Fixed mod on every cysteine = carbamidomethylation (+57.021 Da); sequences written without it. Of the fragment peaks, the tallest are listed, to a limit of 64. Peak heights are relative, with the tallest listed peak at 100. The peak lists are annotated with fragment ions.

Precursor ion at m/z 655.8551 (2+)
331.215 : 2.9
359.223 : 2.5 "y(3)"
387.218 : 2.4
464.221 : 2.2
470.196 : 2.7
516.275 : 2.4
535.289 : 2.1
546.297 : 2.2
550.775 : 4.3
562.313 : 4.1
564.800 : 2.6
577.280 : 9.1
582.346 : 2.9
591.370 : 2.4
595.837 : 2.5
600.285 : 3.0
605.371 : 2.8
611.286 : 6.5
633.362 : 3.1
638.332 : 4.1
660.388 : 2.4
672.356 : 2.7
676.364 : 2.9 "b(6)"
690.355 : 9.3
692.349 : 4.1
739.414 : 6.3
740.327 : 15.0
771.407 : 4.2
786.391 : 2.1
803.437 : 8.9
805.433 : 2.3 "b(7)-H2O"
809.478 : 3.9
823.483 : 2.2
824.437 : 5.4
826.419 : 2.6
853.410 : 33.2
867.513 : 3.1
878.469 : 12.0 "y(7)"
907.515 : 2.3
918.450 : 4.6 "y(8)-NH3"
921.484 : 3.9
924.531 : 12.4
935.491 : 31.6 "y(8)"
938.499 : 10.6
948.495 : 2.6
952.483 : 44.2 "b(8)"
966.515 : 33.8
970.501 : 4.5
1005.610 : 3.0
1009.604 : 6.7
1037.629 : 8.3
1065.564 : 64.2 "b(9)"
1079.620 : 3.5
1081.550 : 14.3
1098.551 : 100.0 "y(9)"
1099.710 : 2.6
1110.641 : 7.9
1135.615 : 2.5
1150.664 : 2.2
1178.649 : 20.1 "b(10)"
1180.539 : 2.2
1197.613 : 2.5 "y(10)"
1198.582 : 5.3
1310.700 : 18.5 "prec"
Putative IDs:
- LVYGDKFELLN: firm, 99%
Modified residues: none; Elemental formula: C62H95N13O18; Theoretical neutral mass: 1309.6918 Da; Precursor mass error: +2.9 ppm; Share of listed intensity explained: 51%; Bond coverage: 8 of 10; Observed mass: 1309.696 Da; Cleavage: one end was not made by the enzyme

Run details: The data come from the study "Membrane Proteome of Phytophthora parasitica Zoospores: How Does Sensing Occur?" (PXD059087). Taxon: Phytophthora nicotianae. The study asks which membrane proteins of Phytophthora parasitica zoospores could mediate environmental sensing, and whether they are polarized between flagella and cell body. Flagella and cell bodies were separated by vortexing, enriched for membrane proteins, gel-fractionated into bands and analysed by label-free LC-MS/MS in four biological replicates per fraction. Conditions of this sample: material: zoospore flagella membrane fraction; time: zoospore stage; medium: V8 liquid medium, then 2% water agar for 7 days, zoospores released in water; extract: membrane-enriched (Mem-PER), SDS-PAGE gel band in-gel tryptic digest. Protease for the digest: trypsin. MS/MS acquired on timsTOF Pro.